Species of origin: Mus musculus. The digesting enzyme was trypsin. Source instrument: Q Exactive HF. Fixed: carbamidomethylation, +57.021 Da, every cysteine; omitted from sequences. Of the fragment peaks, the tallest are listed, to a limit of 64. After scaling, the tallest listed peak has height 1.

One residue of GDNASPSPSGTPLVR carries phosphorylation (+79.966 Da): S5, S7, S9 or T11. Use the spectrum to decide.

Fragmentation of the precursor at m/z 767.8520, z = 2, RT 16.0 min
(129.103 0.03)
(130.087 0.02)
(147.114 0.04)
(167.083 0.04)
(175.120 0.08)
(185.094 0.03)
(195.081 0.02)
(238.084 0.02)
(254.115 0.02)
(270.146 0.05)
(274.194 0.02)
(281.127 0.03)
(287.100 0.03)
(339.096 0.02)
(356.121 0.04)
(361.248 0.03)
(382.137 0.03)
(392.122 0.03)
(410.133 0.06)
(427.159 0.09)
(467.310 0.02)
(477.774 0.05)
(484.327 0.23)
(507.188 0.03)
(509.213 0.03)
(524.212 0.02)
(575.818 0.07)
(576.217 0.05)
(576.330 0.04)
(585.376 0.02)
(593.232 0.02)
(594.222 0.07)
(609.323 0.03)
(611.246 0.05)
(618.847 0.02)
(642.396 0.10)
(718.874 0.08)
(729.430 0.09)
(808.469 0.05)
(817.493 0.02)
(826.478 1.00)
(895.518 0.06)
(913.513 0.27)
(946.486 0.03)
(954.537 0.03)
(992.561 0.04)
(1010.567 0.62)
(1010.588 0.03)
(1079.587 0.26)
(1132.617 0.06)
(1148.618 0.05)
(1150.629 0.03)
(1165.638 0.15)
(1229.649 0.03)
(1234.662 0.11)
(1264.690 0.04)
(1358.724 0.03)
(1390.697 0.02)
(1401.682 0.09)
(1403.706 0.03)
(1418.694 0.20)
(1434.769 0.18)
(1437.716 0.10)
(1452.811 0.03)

Modified at S5: GDNAS(ph)PSPSGTPLVR. y9+ at 913.513 and y10+ at 1010.567 will fit S5 but will not fit S7. The evidence from y8+ at 826.478, y9+ at 913.513 and y10+ at 1010.567 fits S5 and not S9. The observation of y8+ at 826.478, y9+ at 913.513 and y10+ at 1010.567 is consistent with S5 and inconsistent with T11.

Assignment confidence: 99%
Explained peaks: 167.083 = int PS-H2O, 175.120 = y1+, 185.094 = int PS, 287.100 = b3+, 427.159 = b5-H3PO4+, 484.327 = y4+, 524.212 = b6-H3PO4+, 575.818 = y12-H3PO4++, 585.376 = y5+, 611.246 = b7-H3PO4+, 642.396 = y6+, 729.430 = y7+, 808.469 = y8-H2O+, 826.478 = y8+, 913.513 = y9+, 992.561 = y10-H2O+, 1010.567 = y10+, 1079.587 = y11-H3PO4+, 1150.629 = y12-H3PO4+